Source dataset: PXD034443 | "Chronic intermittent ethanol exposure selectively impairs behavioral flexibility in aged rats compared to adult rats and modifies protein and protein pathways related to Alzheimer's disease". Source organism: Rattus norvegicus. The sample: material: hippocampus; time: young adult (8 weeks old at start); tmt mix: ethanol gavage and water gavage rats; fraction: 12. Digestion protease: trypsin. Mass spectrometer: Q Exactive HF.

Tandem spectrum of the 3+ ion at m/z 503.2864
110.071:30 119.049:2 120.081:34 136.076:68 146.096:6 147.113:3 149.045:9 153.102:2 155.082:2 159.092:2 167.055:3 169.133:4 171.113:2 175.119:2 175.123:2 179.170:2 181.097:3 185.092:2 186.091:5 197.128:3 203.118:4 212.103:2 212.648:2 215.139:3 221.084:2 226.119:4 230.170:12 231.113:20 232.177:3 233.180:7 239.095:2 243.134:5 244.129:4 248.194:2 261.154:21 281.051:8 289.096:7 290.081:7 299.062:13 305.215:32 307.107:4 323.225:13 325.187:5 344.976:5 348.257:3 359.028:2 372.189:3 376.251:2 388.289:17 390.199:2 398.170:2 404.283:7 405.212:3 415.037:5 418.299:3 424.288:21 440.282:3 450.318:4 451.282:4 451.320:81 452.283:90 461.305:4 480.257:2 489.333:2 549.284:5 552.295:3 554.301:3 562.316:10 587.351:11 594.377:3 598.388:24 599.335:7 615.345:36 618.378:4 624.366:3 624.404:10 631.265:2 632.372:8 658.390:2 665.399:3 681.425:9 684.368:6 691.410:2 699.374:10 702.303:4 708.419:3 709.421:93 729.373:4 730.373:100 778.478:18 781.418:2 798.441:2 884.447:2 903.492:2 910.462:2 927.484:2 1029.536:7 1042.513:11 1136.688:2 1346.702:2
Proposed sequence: [TMTpro]-FYDPT[Dehydrated]FK[TMTpro] (prob. 0.90)
Modified residues: a TMTpro tag on the N-terminus, dehydration on T5 and a TMTpro tag on K7
Monoisotopic mass: 1506.8368 Da
Mass error: +0.4 ppm
Share of listed intensity explained: 53%
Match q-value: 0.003
Fragment assignments:
451.320	y1 +K[TMTpro]
598.388	y2 +F
681.425	y3 +T[Dehydrated]
778.478	y4 +P
452.283	b1 +[TMTpro]-F
615.345	b2 +Y
730.373	b3 +D
910.462	b5 +PT[Dehydrated]
424.288	a1
587.351	a2
153.102	PT[Dehydrated]-CO internal
181.097	PT[Dehydrated] internal
203.118	T[Dehydrated]F-CO internal
231.113	T[Dehydrated]F internal
120.081	imm F
136.076	imm Y
305.215	intact tag